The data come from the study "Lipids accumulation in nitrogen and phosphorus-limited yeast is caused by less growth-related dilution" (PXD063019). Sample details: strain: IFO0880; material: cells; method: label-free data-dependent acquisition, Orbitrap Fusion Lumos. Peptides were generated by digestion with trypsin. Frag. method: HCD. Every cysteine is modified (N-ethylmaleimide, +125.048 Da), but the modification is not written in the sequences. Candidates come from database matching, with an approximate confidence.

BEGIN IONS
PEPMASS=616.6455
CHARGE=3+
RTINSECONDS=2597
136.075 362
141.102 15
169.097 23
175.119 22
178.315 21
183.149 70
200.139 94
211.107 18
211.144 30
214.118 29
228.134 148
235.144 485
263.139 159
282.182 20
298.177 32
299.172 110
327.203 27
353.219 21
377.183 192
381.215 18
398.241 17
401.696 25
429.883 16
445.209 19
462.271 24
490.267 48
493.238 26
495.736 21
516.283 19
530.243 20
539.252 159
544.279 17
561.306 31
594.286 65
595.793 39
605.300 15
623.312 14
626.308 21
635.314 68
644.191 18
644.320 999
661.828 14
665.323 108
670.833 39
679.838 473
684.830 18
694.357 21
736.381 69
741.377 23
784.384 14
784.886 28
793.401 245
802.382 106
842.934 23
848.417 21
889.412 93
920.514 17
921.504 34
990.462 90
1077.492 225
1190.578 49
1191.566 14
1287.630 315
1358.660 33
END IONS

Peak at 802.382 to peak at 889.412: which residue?
Subtraction gives 87.030, which matches the residue mass of serine (S) (87.032).

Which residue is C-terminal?
R (arginine).

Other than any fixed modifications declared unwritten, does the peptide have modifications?
None to report.

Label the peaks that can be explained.
644.320 (y13²⁺), 235.144 (a2), 679.838 (y14²⁺), 136.075 (imm(Y)), 1287.630 (y13), 793.401 (y16²⁺), 1077.492 (y11), 377.183 (b3), 263.139 (b2), 539.252 (y11²⁺), 228.134 (internal NL), 299.172 (internal NLA), 665.323 (y7), 802.382 (y8), 200.139 (internal NL-CO), 889.412 (y9), 990.462 (y10), 183.149 (internal PI-CO), 736.381 (y15²⁺), 635.314 (y13-H2O²⁺), 594.286 (y6), 1190.578 (y12), 490.267 (b4), 670.833 (y14-H2O²⁺), 595.793 (y12²⁺), 1358.660 (y14), 298.177 (internal PIS), 561.306 (b5), 211.144 (internal PI), 214.118 (internal VN), 784.886 (b16-H2O²⁺), 327.203 (internal VNL), 493.238 (y5), 401.696 (y8²⁺), 462.271 (a4), 169.097 (internal AP), 842.934 (y17²⁺), 175.119 (y1), 495.736 (y10²⁺), 282.182 (internal LAP), 530.243 (y11-H2O²⁺), 445.209 (y9²⁺), 544.279 (b5-NH3), 398.241 (internal VNLA), 141.102 (internal AP-CO), 623.312 (internal PISTSH)

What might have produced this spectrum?
1) YVNLAPISTSHATSSGSR 99%

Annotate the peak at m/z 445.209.
Peak at m/z 445.209, assigned y9²⁺: the last 9 residues (SHATSSGSR), charge 2+.

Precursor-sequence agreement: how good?
The theoretical value, m/z 616.6464, yields a relative error of -1.4 ppm.